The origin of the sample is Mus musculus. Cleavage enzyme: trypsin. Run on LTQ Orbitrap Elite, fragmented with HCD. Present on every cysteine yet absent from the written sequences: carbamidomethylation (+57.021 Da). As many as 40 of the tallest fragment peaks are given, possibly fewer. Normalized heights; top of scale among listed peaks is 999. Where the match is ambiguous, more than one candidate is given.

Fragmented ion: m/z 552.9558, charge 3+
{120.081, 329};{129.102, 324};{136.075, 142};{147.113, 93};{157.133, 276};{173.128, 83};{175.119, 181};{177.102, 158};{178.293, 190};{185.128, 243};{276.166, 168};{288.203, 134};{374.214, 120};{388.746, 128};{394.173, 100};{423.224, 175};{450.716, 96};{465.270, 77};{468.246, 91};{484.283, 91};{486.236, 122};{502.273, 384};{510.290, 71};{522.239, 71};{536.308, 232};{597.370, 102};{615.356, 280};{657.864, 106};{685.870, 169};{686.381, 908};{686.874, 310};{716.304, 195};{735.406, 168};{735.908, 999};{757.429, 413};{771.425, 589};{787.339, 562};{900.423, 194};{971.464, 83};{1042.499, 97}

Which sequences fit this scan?
MERPSDAIAALQQAR (prob. 0.99)

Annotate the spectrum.
m/z 175.12: y1+
m/z 374.21: y3+
m/z 502.27: y4+
m/z 615.36: y5+
m/z 757.43: y7+
m/z 716.30: b6+
m/z 787.34: b7+
m/z 394.17: b7++
m/z 900.42: b8+
m/z 450.72: b8++
m/z 971.46: b9+
m/z 486.24: b9++
m/z 1042.50: b10+
m/z 157.13: AI-CO internal
m/z 185.13: AI internal

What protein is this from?
Tetratricopeptide repeat protein 21B (Ttc21b, Q0HA38), residues 843 to 857.

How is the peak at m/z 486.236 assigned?
The ion observed at m/z 486.236 is b9++. It represents the first 9 residues (MERPSDAIA), charge 2+.

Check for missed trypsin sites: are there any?
It has none.

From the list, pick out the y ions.
y1, y3, y4, y5 and y7.